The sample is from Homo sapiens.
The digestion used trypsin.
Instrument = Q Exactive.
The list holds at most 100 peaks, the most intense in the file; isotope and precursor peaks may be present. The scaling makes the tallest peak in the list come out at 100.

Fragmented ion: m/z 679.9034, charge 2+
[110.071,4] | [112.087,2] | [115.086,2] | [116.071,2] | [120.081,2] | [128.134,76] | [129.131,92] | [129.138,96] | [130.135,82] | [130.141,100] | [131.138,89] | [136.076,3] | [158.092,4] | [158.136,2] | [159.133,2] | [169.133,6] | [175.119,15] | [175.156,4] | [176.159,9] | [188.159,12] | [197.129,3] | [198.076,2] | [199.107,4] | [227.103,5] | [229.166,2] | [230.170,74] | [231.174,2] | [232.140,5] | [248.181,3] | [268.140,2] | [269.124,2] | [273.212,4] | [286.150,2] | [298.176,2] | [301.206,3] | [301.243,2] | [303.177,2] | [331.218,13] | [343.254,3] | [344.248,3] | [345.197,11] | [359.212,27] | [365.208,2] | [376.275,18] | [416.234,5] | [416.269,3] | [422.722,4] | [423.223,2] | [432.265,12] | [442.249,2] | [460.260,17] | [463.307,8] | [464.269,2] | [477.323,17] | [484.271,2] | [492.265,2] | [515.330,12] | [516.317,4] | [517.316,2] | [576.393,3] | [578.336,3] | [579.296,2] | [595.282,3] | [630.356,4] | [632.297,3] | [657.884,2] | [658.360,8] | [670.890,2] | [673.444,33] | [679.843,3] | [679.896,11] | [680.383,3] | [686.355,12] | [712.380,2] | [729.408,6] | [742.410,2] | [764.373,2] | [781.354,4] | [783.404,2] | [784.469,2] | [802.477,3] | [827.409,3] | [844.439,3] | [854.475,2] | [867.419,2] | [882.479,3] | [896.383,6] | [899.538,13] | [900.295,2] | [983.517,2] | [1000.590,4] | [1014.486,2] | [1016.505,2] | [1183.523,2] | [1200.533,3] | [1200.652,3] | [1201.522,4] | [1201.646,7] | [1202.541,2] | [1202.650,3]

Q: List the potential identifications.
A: [+229.1629]-ETPEPVTK[+229.1629]
ID confidence: very strong, 99%
Next best: n/a

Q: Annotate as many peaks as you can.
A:
ion	m/z
tag reporter	130.141
tag reporter	129.138
tag reporter	129.131
tag reporter	131.138
tag reporter	130.135
tag reporter	128.134
whole tag	230.170
y4	673.444
b1	359.212
y1	376.275
b2	460.260
y2	477.323
a1	331.218
y6	899.538
a2	432.265
b4	686.355
precursor^2+	679.896
a4	658.360
y7	1000.590
y3	576.393
b6	882.479
y5	802.477
a6	854.475
internal-PVT	298.176
whole tag isotope	231.174
precursor-18^2+	670.890
b2-18	442.249
b5	783.404
y5-18	784.469
b7	983.517
internal-PEPV	423.223